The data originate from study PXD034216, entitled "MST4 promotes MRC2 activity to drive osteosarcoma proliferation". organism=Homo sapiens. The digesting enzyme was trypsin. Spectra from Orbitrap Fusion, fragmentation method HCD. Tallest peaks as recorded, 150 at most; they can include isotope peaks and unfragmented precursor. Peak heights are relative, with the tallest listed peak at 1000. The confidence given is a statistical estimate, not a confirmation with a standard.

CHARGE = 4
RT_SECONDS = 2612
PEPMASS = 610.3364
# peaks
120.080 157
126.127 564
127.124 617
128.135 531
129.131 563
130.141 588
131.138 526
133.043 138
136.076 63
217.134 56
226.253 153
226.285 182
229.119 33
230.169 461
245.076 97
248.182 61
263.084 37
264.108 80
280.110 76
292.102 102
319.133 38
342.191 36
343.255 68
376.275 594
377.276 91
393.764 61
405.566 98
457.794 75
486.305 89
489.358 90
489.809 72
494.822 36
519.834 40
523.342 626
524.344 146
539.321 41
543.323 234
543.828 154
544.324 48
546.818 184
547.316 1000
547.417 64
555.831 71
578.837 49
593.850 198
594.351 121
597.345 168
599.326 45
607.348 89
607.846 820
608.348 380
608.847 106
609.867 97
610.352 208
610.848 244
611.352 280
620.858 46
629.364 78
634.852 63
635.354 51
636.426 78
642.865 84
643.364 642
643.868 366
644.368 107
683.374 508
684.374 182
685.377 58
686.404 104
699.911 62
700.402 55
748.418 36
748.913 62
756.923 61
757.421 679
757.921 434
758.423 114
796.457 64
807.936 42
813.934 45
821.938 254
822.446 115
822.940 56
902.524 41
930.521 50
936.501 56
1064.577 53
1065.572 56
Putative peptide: [TMT6plex]-K[TMT6plex]AQQGNEALDEIC[Carbamidomethyl]FK[TMT6plex]
How sure: 99%
Lower-ranked matches: none in contention
Formula: C98[13C]12H179N24[15N]3O32S
Calculated mass: 2437.3244 Da
Error: -3.2 ppm
Protein: Integrator complex subunit 8 (INTS8, Q75QN2)
Position in protein: 369-383
Neutral mass: 2437.316 Da
Order taken from the database: K1-Q3
Matched peaks:
| m/z | ion |
|---|---|
| 120.080 | imm(F) |
| 126.127 | reporter ion |
| 127.124 | reporter ion |
| 128.135 | reporter ion |
| 129.131 | reporter ion |
| 130.141 | reporter ion |
| 131.138 | reporter ion |
| 133.043 | imm(C(cam)) |
| 229.119 | LD internal |
| 230.169 | intact tag |
| 245.076 | DE internal |
| 342.191 | y3(2+) |
| 376.275 | y1 |
| 377.276 | y1 M+1 |
| 393.764 | b3(2+) |
| 457.794 | b4(2+) |
| 486.305 | b5(2+) |
| 523.342 | y2 |
| 524.344 | y2 M+1 |
| 543.323 | b6(2+) |
| 543.828 | b6(2+) M+1 |
| 599.326 | b7-NH3(2+) |
| 607.846 | b7(2+) |
| 608.348 | b7(2+) M+1 |
| 608.847 | b7(2+) M+2 |
| 634.852 | b8-NH3(2+) |
| 635.354 | b8-NH3(2+) M+1 |
| 643.364 | b8(2+) |
| 643.868 | b8(2+) M+1 |
| 644.368 | b8(2+) M+2 |
| 683.374 | y3 |
| 684.374 | y3 M+1 |
| 685.377 | y3 M+2 |
| 699.911 | b9(2+) |
| 748.418 | b10-H2O(2+) |
| 748.913 | b10-NH3(2+) |
| 757.421 | b10(2+) |
| 757.921 | b10(2+) M+1 |
| 758.423 | b10(2+) M+2 |
| 796.457 | y4 |
| 821.938 | b11(2+) |
| 822.446 | b11(2+) M+1 |
| 822.940 | b11(2+) M+2 |